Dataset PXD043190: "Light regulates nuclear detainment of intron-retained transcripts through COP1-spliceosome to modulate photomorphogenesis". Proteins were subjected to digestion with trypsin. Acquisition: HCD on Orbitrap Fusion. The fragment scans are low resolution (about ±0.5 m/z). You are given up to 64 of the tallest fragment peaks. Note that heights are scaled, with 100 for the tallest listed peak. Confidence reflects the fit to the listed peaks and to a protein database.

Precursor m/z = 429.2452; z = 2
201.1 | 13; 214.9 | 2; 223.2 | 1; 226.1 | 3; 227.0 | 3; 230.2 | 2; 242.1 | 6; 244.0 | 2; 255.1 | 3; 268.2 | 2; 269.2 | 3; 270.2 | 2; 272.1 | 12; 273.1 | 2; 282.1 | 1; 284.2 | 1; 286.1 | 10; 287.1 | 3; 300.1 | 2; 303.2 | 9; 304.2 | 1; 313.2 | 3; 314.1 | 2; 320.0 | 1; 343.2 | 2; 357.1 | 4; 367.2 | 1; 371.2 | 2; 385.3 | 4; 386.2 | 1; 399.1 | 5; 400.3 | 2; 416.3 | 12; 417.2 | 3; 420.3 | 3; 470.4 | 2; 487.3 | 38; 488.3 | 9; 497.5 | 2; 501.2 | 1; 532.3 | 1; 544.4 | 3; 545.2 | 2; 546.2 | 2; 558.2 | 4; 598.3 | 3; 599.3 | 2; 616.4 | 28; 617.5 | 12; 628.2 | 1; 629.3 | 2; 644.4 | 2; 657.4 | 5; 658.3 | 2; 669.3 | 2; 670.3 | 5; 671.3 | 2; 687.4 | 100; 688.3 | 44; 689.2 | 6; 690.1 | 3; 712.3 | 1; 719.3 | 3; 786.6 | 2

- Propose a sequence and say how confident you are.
  LGAASSVPR
Probability correct: 95%
Other contenders: none in contention

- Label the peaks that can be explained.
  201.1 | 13 [unassigned]; 214.9 | 2 [unassigned]; 223.2 | 1 [unassigned]; 226.1 | 3 [unassigned]; 227.0 | 3 [unassigned]; 230.2 | 2 [unassigned]; 242.1 | 6 [b3]; 244.0 | 2 [unassigned]; 255.1 | 3 [y2-NH3]; 268.2 | 2 [unassigned]; 269.2 | 3 [unassigned]; 270.2 | 2 [unassigned]; 272.1 | 12 [y2]; 273.1 | 2 [unassigned]; 282.1 | 1 [unassigned]; 284.2 | 1 [unassigned]; 286.1 | 10 [unassigned]; 287.1 | 3 [unassigned]; 300.1 | 2 [unassigned]; 303.2 | 9 [unassigned]; 304.2 | 1 [unassigned]; 313.2 | 3 [b4]; 314.1 | 2 [unassigned]; 320.0 | 1 [unassigned]; 343.2 | 2 [unassigned]; 357.1 | 4 [unassigned]; 367.2 | 1 [unassigned]; 371.2 | 2 [unassigned]; 385.3 | 4 [unassigned]; 386.2 | 1 [unassigned]; 399.1 | 5 [unassigned]; 400.3 | 2 [unassigned]; 416.3 | 12 [unassigned]; 417.2 | 3 [unassigned]; 420.3 | 3 [precursor-H2O++]; 470.4 | 2 [unassigned]; 487.3 | 38 [b6]; 488.3 | 9 [b6 13C]; 497.5 | 2 [unassigned]; 501.2 | 1 [unassigned]; 532.3 | 1 [unassigned]; 544.4 | 3 [unassigned]; 545.2 | 2 [unassigned]; 546.2 | 2 [unassigned]; 558.2 | 4 [unassigned]; 598.3 | 3 [y6-H2O]; 599.3 | 2 [unassigned]; 616.4 | 28 [y6]; 617.5 | 12 [y6 13C]; 628.2 | 1 [unassigned]; 629.3 | 2 [unassigned]; 644.4 | 2 [unassigned]; 657.4 | 5 [unassigned]; 658.3 | 2 [unassigned]; 669.3 | 2 [y7-H2O]; 670.3 | 5 [y7-NH3]; 671.3 | 2 [y7-NH3 13C]; 687.4 | 100 [y7]; 688.3 | 44 [y7 13C]; 689.2 | 6 [unassigned]; 690.1 | 3 [unassigned]; 712.3 | 1 [unassigned]; 719.3 | 3 [unassigned]; 786.6 | 2 [unassigned]